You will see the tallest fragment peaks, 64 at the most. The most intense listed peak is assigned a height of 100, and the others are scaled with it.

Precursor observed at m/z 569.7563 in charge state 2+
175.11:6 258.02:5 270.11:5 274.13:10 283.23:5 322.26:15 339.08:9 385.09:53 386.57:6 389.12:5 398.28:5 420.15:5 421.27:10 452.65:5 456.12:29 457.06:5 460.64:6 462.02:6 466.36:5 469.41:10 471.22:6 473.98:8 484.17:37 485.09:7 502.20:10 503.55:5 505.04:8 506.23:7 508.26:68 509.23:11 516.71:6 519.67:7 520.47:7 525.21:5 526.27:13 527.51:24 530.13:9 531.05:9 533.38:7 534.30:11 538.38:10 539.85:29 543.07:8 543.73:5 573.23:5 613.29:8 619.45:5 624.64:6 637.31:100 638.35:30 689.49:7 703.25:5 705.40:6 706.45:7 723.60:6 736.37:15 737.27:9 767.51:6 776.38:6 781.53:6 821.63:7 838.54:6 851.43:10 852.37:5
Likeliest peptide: ESADVESVM(ox)R [confident, 99%]
Mods: oxidation on M9; Monoisotopic mass: 1137.4972 Da; Mass error: +0.7 ppm; Cleavages seen: 7 of 9; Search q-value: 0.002; Order not shown by the fragments: E1-A3
Interpreted peaks: 175.11 -> y1; 270.11 -> b3-H2O; 322.26 -> y2; 385.09 -> b4-H2O; 421.27 -> y3; 484.17 -> b5-H2O; 485.09 -> b5-H2O iso1; 502.20 -> b5; 508.26 -> y4; 509.23 -> y4 iso1; 613.29 -> b6-H2O; 637.31 -> y5; 638.35 -> y5 iso1; 736.37 -> y6; 737.27 -> y6 iso1; 851.43 -> y7; 852.37 -> y7 iso1

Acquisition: The study covers Triticum aestivum and [Pennisetum] glaucum subsp. monodii. Conditions of this sample: extract: total protein, SDS-PAGE pre-fractionated, in-gel tryptic digest. Proteins were subjected to digestion with trypsin. Data were collected with CID fragmentation on LTQ Orbitrap Elite. Expect fragment mass errors of up to 0.5 m/z.